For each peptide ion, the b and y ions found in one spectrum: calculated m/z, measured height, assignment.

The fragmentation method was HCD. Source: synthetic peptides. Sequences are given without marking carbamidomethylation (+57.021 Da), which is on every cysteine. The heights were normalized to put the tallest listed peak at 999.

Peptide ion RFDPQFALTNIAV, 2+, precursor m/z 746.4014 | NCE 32
[1374.72]=21 b(12)
[1303.68]=96 b(11)
[1190.60]=962 b(10)
[1076.55]=208 b(9)
[975.50]=526 b(8)
[862.42]=939 b(7)
[791.38]=490 b(6)
[687.86]=13 b(12)++
[652.34]=635 b(11)++
[644.32]=505 b(5)
[595.80]=80 b(10)++
[538.78]=418 b(9)++
[516.26]=37 b(4)
[488.26]=305 b(8)++
[431.71]=999 b(7)++
[419.20]=819 b(3)
[416.25]=20 y(4)
[396.20]=670 b(6)++
[304.18]=34 b(2)
[302.21]=46 y(3)
[189.12]=282 y(2)
[118.09]=91 y(1)

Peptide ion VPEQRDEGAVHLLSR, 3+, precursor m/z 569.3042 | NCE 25
[1081.53]=228 b(10)
[982.46]=175 b(9)
[981.55]=9 y(9)
[911.42]=13 b(8)
[854.40]=59 b(7)
[852.51]=25 y(8)
[803.92]=999 y(14)++
[795.48]=15 y(7)
[766.40]=19 b(14)++
[755.39]=441 y(13)++
[725.36]=112 b(6)
[724.45]=60 y(6)
[722.88]=39 b(13)++
[690.87]=172 y(12)++
[666.34]=194 b(12)++
[626.84]=25 y(11)++
[625.38]=443 y(5)
[609.80]=457 b(11)++
[548.79]=11 y(10)++
[541.27]=221 b(10)++
[491.73]=249 b(9)++
[491.28]=258 y(9)++
[488.32]=436 y(4)
[456.21]=26 b(8)++
[427.70]=44 b(7)++
[426.76]=189 y(8)++
[398.25]=29 y(7)++
[375.24]=269 y(3)
[363.18]=19 b(6)++
[362.73]=147 y(6)++
[326.17]=38 b(3)
[313.19]=574 y(5)++
[305.67]=8 b(5)++
[262.15]=49 y(2)
[197.13]=86 b(2)
[175.12]=54 y(1)

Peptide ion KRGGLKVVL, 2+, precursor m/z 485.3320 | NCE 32
[838.56]=23 b(8)
[739.49]=527 b(7)
[640.43]=493 b(6)
[628.44]=34 y(6)
[512.33]=95 b(5)
[458.33]=9 y(4)
[419.78]=870 b(8)++
[370.25]=999 b(7)++
[330.24]=7 y(3)
[320.72]=311 b(6)++
[285.20]=23 b(2)
[231.17]=277 y(2)
[132.10]=53 y(1)

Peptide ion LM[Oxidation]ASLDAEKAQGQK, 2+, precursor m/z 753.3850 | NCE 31
[1174.61]=681 y(11)
[1087.57]=282 y(10)
[975.48]=331 b(9)
[974.49]=999 y(9)
[859.46]=407 y(8)
[788.43]=219 y(7)
[659.38]=192 y(6)
[587.81]=93 y(11)++
[532.28]=99 b(5)
[531.29]=241 y(5)
[460.25]=83 y(4)
[419.20]=215 b(4)
[332.19]=182 y(3)
[332.16]=224 b(3)
[147.11]=161 y(1)

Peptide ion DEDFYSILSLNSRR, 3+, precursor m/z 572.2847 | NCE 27
[845.50]=3 y(7)
[800.41]=13 y(13)++
[735.89]=999 y(12)++
[732.41]=5 y(6)
[678.38]=405 y(11)++
[670.24]=4 b(5)
[645.38]=2 y(5)
[604.84]=559 y(10)++
[532.30]=1 y(4)
[523.31]=328 y(9)++
[507.17]=23 b(4)
[479.79]=46 y(8)++
[423.25]=41 y(7)++
[418.25]=2 y(3)
[366.71]=22 y(6)++
[360.10]=190 b(3)
[323.19]=3 y(5)++
[266.65]=1 y(4)++
[245.08]=235 b(2)
[175.12]=16 y(1)

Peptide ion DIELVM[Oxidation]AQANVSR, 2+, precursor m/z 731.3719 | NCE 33
[1233.63]=37 y(11)
[1200.59]=2 b(11)
[1104.58]=81 y(10)
[991.50]=217 y(9)
[987.48]=4 b(9)
[916.44]=2 b(8)
[892.43]=391 y(8)
[788.39]=10 b(7)
[745.40]=439 y(7)
[717.35]=18 b(6)
[674.36]=239 y(6)
[617.32]=4 y(11)++
[570.31]=61 b(5)
[552.80]=10 y(10)++
[546.30]=255 y(5)
[496.25]=49 y(9)++
[475.26]=134 y(4)
[471.24]=313 b(4)
[446.72]=62 y(8)++
[373.20]=2 y(7)++
[361.22]=68 y(3)
[358.16]=999 b(3)
[262.15]=172 y(2)
[229.12]=633 b(2)
[175.12]=75 y(1)

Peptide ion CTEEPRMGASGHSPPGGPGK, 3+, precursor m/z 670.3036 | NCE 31
[1176.48]=196 b(11)
[924.94]=64 y(19)++
[874.41]=394 y(18)++
[809.89]=193 y(17)++
[745.37]=425 y(16)++
[700.79]=393 b(13)++
[696.37]=472 y(8)
[657.27]=306 b(12)++
[609.34]=999 y(7)
[520.17]=70 b(4)
[512.28]=208 y(6)
[489.24]=65 y(11)++
[417.22]=114 y(9)++
[358.21]=58 y(4)
[301.19]=94 y(3)
[262.09]=185 b(2)
[204.13]=75 y(2)
[147.11]=220 y(1)

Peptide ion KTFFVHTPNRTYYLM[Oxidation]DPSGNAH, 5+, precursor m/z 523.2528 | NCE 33
[884.96]=52 b(14)++
[828.42]=264 b(13)++
[760.41]=35 b(6)
[746.89]=165 b(12)++
[697.29]=30 y(7)
[665.36]=14 b(11)++
[639.32]=27 b(15)+++
[623.36]=77 b(5)
[614.83]=19 b(10)++
[590.31]=80 b(14)+++
[582.26]=305 y(6)
[552.62]=291 b(13)+++
[524.29]=26 b(4)
[514.23]=22 y(13)+++
[498.26]=148 b(12)+++
[485.21]=364 y(5)
[443.91]=9 b(11)+++
[431.23]=63 b(7)++
[398.18]=281 y(4)
[380.71]=112 b(6)++
[377.22]=13 b(3)
[349.15]=10 y(7)++
[341.16]=49 y(3)
[312.18]=10 b(5)++
[291.64]=361 y(6)++
[243.11]=35 y(5)++
[230.15]=17 b(2)
[227.11]=146 y(2)
[156.08]=999 y(1)

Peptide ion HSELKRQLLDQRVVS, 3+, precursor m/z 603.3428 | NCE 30
[835.98]=999 y(14)++
[816.46]=34 y(7)
[792.47]=416 y(13)++
[727.94]=162 y(12)++
[703.37]=51 y(6)
[671.40]=76 y(11)++
[610.84]=534 b(10)++
[588.35]=547 y(5)
[553.33]=44 b(9)++
[496.79]=47 b(8)++
[354.14]=33 b(3)
[225.10]=200 b(2)
[106.05]=34 y(1)

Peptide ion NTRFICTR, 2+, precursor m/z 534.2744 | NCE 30
[893.43]=286 b(7)
[792.38]=329 b(6)
[696.35]=883 y(5)
[632.35]=484 b(5)
[549.28]=434 y(4)
[519.27]=120 b(4)
[477.25]=330 y(7)++
[436.20]=384 y(3)
[426.73]=141 y(6)++
[372.20]=261 b(3)
[276.17]=190 y(2)
[216.10]=200 b(2)
[175.12]=999 y(1)

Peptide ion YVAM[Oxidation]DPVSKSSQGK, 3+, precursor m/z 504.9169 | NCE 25
[1032.53]=19 y(10)
[917.51]=30 y(9)
[820.45]=4 y(8)
[792.36]=2 b(7)
[721.38]=25 y(7)
[693.29]=4 b(6)
[675.34]=129 y(13)++
[655.31]=1 b(12)++
[634.35]=27 y(6)
[625.81]=999 y(12)++
[596.24]=24 b(5)
[591.28]=7 b(11)++
[590.29]=61 y(11)++
[516.77]=34 y(10)++
[506.26]=15 y(5)
[481.21]=4 b(4)
[459.26]=127 y(9)++
[419.22]=3 y(4)
[410.73]=2 y(8)++
[361.20]=8 y(7)++
[334.18]=11 b(3)
[332.19]=2 y(3)
[317.68]=3 y(6)++
[263.14]=126 b(2)
[204.13]=8 y(2)
[147.11]=17 y(1)

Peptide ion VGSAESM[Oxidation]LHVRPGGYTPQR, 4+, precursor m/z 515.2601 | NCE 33
[875.44]=81 y(8)
[872.43]=171 y(15)++
[807.91]=267 y(14)++
[764.40]=59 y(13)++
[690.88]=209 y(12)++
[653.65]=266 y(18)+++
[634.65]=122 y(17)+++
[634.34]=347 y(11)++
[605.64]=115 y(16)+++
[581.96]=109 y(15)+++
[565.81]=184 y(10)++
[538.94]=199 y(14)+++
[516.27]=999 y(9)++
[509.93]=79 y(13)+++
[438.22]=53 y(8)++
[244.13]=56 b(3)
[175.12]=117 y(1)
[157.10]=243 b(2)

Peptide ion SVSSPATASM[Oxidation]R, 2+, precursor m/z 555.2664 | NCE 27
[923.43]=820 y(9)
[836.39]=196 y(8)
[749.36]=999 y(7)
[701.35]=4 b(8)
[652.31]=110 y(6)
[630.31]=4 b(7)
[581.27]=149 y(5)
[529.26]=12 b(6)
[511.75]=10 y(10)++
[480.22]=105 y(4)
[462.22]=89 y(9)++
[458.22]=8 b(5)
[418.70]=182 y(8)++
[409.19]=71 y(3)
[375.18]=953 y(7)++
[361.17]=74 b(4)
[322.15]=11 y(2)
[274.14]=143 b(3)
[187.11]=653 b(2)
[175.12]=8 y(1)